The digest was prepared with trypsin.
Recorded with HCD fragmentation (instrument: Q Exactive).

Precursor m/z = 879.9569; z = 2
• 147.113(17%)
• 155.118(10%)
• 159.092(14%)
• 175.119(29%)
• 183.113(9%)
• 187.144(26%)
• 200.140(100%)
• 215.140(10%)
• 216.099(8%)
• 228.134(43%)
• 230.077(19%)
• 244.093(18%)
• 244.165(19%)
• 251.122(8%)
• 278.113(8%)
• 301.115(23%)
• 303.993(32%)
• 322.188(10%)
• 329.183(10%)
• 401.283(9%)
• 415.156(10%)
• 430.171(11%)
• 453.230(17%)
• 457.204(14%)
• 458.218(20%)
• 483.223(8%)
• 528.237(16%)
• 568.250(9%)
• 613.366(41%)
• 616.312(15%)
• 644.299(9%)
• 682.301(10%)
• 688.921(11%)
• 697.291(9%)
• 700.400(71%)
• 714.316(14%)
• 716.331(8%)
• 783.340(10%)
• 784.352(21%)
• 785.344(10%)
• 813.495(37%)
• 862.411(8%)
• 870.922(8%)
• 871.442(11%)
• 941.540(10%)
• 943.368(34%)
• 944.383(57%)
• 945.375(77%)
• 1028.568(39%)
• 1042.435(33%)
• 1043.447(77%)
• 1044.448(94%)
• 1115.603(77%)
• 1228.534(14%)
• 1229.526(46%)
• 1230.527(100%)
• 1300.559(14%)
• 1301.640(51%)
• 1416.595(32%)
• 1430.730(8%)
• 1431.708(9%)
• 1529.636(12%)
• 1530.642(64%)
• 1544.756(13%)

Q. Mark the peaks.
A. 175.119: y1 | 401.283: y3 | 613.366: y5 | 700.400: y6 | 813.495: y7 | 941.540: y8 | 1028.568: y9 | 1115.603: y10 | 1430.730: y12 | 1544.756: y13 | 215.140: b2 | 329.183: b3 | 458.218: b4 | 644.299: b5 | 714.316: b6-17 | 187.144: a2 | 616.312: a5 | 871.442: precursor-17(2+) | 430.171: internal NEW | 159.092: imm. W

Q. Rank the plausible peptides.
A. TLNEWSSQISPDLIR (0.99)
Probable second peptide in the scan: NINDAWVC(+57.02)TNDMFR, charge 2, m/z 878.38; its peaks: 228.134: b2 | 322.188: y2 | 453.230: y3 | 457.204: b4 | 528.237: b5 | 568.250: y4 | 682.301: y5 | 783.340: y6